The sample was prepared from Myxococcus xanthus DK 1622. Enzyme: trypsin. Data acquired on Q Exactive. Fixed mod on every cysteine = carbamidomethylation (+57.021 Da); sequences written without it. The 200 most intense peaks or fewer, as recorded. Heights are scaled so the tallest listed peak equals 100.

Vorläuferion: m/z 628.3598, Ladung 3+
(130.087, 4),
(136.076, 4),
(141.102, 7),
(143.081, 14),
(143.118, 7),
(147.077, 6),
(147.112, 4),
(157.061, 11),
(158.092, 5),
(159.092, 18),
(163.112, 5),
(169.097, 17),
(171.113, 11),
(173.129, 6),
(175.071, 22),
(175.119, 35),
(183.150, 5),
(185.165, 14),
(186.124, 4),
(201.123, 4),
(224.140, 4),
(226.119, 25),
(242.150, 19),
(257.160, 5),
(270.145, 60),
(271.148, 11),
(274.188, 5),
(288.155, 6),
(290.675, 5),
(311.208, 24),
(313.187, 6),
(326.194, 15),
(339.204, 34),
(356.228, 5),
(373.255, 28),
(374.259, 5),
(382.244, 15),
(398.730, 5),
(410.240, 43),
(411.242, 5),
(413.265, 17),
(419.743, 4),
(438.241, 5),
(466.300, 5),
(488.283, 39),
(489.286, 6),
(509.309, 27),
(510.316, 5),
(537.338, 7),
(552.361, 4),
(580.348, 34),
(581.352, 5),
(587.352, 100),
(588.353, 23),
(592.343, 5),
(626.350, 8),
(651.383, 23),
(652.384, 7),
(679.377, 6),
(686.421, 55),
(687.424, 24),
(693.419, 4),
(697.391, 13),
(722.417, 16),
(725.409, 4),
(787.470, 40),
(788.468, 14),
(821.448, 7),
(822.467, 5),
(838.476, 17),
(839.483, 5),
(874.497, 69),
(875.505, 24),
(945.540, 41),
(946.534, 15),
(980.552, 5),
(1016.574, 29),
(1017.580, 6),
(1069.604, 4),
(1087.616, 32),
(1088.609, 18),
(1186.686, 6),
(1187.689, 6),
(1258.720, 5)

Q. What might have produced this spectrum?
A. SSLPAGLAVAAASTVVDVVR
Chance of being right: 0.99

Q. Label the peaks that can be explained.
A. 587.352 -> y5, 874.497 -> y8, 270.145 -> b3-H2O, 686.421 -> y6, 410.240 -> int PAGLA, 945.540 -> y9, 787.470 -> y7, 488.283 -> y4, 175.119 -> y1, 339.204 -> int LPAG, 1087.616 -> y11, 1016.574 -> y10, 373.255 -> y3, 509.309 -> int PAGLAV, 226.119 -> int PAG, 687.424 -> y6 M+1, 875.505 -> y8 M+1, 588.353 -> y5 M+1, 175.071 -> b2, 242.150 -> int AGL, 1088.609 -> y11 M+1, 169.097 -> int PA, 143.081 -> int AA, 788.468 -> y7 M+1, 697.391 -> b8, 157.061 -> b2-H2O, 271.148 -> b3-H2O M+1, 171.113 -> int GL, 626.350 -> b7, 141.102 -> int PA-CO, 143.118 -> int GL-CO, 288.155 -> b3, 173.129 -> int SL-CO, 1186.686 -> y12, 679.377 -> b8-H2O, 489.286 -> y4 M+1, 1017.580 -> y10 M+1, 1187.689 -> y12 M+1, 147.077 -> a2, 313.187 -> int AGLA, 356.228 -> y3-NH3, 411.242 -> int PAGLA M+1, 274.188 -> y2, 510.316 -> int PAGLAV M+1, 374.259 -> y3 M+1, 158.092 -> y1-NH3, 257.160 -> y2-NH3, 438.241 -> b5-H2O, 1069.604 -> y11-H2O, 201.123 -> int SL

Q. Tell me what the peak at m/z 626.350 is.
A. m/z 626.350, ion b7, the first 7 residues (SSLPAGL), charge 1+.

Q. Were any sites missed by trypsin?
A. Missed sites: 0.

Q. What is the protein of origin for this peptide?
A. Conserved domain protein (MXAN_6904, Q1CX55), residues 352 to 371.

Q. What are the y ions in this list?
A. y1, y2, y3, y4, y5, y6, y7, y8, y9, y10, y11 and y12.